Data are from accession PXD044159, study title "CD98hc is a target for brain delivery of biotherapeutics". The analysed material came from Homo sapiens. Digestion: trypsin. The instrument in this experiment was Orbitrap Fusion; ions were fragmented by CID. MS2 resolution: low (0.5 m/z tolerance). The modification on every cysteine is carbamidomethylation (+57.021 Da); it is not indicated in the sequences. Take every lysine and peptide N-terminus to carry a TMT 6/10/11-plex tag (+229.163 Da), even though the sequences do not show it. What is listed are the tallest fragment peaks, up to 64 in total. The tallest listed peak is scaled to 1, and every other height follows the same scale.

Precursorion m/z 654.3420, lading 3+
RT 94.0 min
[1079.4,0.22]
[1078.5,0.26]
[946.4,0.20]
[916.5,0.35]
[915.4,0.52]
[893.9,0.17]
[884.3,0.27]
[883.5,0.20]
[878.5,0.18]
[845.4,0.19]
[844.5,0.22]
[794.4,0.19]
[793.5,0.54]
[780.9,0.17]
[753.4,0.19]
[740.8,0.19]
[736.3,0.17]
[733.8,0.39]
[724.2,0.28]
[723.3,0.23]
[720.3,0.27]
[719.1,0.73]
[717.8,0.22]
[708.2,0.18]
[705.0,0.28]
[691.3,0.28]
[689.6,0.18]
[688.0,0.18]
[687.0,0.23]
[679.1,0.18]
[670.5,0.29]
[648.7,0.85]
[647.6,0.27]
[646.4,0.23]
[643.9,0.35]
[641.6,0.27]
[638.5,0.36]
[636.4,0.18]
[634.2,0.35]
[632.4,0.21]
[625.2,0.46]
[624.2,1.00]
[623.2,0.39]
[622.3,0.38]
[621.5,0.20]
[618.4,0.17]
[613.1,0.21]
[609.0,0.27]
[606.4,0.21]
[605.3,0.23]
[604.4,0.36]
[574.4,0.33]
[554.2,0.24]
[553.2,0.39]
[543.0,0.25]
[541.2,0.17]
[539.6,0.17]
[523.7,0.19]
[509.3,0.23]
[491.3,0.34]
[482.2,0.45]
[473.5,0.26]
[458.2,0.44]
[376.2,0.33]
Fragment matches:
  482.2 y4+
  553.2 y5+
  624.2 y6+
  723.3 y7+
  883.5 y8+
  523.7 y9++
  458.2 b2+
  844.5 b6+
  915.4 b7+
  1078.5 b8+
  705.0 b11++
  740.8 b12++
  893.9 b15++
  541.2 b3-H2O+
  625.2 y6+ isotope
  916.5 b7+ isotope
  1079.4 b8+ isotope
Candidate peptides:
1. VETIGDAYCVAAGLHR | 99%
PTMs: only the fixed ones
Mass error: +0.1 ppm
Intensity explained: 30%
Bonds covered: 9 of 15
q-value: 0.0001
Protein match: Guanylate cyclase soluble subunit alpha-2 (GUCY1A2, P33402)
Location: 565-580
Taxon: Homo sapiens
Measured neutral mass: 1960.004 Da
Order not fixed by the main ion series: V1-E2, T3-D6, G13-H15